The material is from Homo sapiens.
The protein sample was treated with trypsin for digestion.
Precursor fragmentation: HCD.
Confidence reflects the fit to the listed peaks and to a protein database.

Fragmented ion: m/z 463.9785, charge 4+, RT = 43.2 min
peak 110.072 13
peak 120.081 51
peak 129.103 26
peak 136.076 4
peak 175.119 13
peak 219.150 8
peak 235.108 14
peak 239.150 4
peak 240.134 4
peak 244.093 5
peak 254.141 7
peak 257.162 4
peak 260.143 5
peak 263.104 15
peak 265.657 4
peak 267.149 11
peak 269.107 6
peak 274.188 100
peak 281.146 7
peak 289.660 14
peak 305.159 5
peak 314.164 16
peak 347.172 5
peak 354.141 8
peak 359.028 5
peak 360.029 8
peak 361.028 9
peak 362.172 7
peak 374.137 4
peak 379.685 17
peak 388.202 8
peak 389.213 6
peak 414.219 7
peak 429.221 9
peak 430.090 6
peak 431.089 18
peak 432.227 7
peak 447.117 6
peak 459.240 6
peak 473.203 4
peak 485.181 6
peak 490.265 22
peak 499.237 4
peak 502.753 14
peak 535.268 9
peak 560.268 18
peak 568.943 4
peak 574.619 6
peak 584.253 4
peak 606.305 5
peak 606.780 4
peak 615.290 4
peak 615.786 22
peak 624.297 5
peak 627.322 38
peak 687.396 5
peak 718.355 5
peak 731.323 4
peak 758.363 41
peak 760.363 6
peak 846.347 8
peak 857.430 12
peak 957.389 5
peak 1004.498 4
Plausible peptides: {"MKQFAQDFVMHTDVR": "99%"}
Error: +4.8 ppm; Explained intensity: 70%; Protein: Protein arginine N-methyltransferase 3 (PRMT3, O60678); Location: 186-200; Neutral mass: 1851.885 Da
Ion assignments: 110.072 (imm. H); 120.081 (imm. F); 175.119 (y1); 235.108 (internal DF-28); 244.093 (internal QD); 257.162 (y2-17); 260.143 (b2); 263.104 (internal DF); 269.107 (internal MH); 274.188 (y2); 305.159 (y5-18(2+)); 314.164 (y5(2+)); 347.172 (internal QFA); 354.141 (internal HTD); 362.172 (internal DFV); 379.685 (y6(2+)); 388.202 (b3); 389.213 (y3); 429.221 (y7(2+)); 485.181 (internal MHTD); 490.265 (y4); 502.753 (y8(2+)); 535.268 (b4); 560.268 (y9(2+)); 574.619 (y14(3+)); 606.305 (b5); 615.290 (y10-18(2+)); 615.786 (y10-17(2+)); 624.297 (y10(2+)); 627.322 (y5); 758.363 (y6); 857.430 (y7); 1004.498 (y8)